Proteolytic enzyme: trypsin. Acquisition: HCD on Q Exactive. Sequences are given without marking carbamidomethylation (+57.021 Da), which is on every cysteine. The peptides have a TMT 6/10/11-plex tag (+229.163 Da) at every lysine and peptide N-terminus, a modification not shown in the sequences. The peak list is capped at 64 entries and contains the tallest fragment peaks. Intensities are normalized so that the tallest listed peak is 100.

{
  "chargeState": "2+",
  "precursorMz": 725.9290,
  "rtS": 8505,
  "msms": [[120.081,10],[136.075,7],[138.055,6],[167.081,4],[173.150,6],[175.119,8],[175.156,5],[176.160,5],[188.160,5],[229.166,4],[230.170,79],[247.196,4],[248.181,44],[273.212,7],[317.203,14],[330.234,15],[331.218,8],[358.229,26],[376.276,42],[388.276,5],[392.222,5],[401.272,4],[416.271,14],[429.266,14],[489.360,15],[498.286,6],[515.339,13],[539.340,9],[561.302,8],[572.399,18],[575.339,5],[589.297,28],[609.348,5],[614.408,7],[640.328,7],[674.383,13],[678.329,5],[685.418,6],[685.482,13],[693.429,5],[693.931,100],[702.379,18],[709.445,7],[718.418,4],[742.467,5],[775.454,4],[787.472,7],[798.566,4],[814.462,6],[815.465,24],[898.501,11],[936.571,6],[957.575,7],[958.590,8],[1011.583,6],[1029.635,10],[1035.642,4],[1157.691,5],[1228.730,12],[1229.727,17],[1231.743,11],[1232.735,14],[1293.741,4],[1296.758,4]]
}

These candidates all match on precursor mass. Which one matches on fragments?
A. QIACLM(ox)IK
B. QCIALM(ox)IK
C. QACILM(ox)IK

C, i.e. QACILM(ox)IK.

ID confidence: 0.99
What each peak is: y1 at 376.276; y2 at 489.360; b1 at 358.229; b2 at 429.266; b3 at 589.297; b4 at 702.379; b5 at 815.465; y3-CH4SO at 572.399; y4-CH4SO at 685.482; y5-CH4SO at 798.566; y6-CH4SO at 958.590; y7-CH4SO at 1029.635; b6-CH4SO at 898.501; b7-CH4SO at 1011.583; a1 at 330.234; a2 at 401.272; a3 at 561.302; a4 at 674.383; a5 at 787.472; precursor-CH4SO++ at 693.931; whole tag at 230.170